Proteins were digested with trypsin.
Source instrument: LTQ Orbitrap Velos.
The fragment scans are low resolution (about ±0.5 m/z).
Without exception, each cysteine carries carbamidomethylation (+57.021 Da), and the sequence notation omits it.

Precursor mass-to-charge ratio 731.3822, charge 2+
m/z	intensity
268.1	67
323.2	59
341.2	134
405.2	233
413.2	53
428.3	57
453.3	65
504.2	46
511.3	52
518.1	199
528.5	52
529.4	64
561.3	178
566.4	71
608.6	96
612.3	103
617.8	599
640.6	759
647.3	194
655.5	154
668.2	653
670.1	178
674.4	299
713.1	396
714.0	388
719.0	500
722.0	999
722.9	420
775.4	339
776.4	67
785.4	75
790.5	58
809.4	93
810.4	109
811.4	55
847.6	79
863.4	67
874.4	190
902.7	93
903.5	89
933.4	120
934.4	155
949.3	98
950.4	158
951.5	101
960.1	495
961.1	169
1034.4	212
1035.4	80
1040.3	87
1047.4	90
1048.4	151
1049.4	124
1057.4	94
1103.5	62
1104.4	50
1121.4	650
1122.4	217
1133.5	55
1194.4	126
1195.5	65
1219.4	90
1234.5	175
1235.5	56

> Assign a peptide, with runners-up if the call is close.
NLLSCVQEIHSR(+6) (prob. 99%)

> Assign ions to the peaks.
268.1 (y2+), 323.2 (b3-H2O+), 341.2 (b3+), 405.2 (y3+), 428.3 (b4+), 518.1 (y4+ or y8++), 561.3 (y9++), 617.8 (y10++), 647.3 (y5+), 674.4 (y11++), 722.0 (precursor-H2O++), 775.4 (y6+), 776.4 (y6+ 13C), 874.4 (y7+), 1034.4 (y8+), 1035.4 (y8+ 13C), 1040.3 (b9-NH3+), 1057.4 (b9+), 1103.5 (y9-H2O+), 1121.4 (y9+), 1122.4 (y9+ 13C), 1194.4 (b10+), 1195.5 (b10+ 13C), 1234.5 (y10+), 1235.5 (y10+ 13C)

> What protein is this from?
Midasin (MDN1, Q9NU22), residues 4255 to 4266.

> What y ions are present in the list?
y2, y3, y5, y6, y7, y8, y9, y10 and y11.

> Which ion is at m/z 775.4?
Peak at m/z 775.4, assigned y6+: the last 6 residues (QEIHSR), charge 1+.

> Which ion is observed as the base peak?
Ion precursor-H2O++ is the peak at m/z 722.0: the whole peptide after loss of water.